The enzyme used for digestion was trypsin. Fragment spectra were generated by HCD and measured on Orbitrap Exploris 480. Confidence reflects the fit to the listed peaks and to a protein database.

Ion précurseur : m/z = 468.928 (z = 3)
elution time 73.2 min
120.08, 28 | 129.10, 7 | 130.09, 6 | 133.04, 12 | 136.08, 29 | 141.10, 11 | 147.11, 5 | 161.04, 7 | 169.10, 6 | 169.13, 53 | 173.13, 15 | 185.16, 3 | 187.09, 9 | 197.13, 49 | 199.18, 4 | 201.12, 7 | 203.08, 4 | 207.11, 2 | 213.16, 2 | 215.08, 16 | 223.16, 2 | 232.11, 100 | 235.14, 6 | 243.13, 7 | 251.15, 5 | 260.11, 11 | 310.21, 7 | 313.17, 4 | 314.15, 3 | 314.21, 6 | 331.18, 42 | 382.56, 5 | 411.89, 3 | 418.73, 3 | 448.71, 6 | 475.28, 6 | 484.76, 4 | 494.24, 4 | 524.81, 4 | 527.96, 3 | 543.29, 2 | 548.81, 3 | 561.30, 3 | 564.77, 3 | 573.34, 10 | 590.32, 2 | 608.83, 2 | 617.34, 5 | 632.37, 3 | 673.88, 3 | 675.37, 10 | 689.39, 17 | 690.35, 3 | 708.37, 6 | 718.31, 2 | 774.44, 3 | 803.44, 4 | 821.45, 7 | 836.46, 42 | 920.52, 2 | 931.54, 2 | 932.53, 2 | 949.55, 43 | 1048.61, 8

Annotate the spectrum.
* 120.08 = imm(F)
* 129.10 = y1-H2O
* 130.09 = y1-NH3
* 133.04 = a1
* 147.11 = y1
* 169.13 = int. VP-CO
* 185.16 = int. VI-CO
* 197.13 = int. VP
* 213.16 = int. VI
* 232.11 = a2
* 260.11 = b2
* 310.21 = int. PVI
* 382.56 = y10+++
* 418.73 = y7++
* 475.28 = y8++
* 524.81 = y9++
* 573.34 = y10++
* 632.37 = y5
* 689.39 = y6
* 836.46 = y7
* 931.54 = y8-H2O
* 932.53 = y8-NH3
* 949.55 = y8
* 1048.61 = y9

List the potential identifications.
#1 C(+57.02)VPVIFGTRLDK, 0.99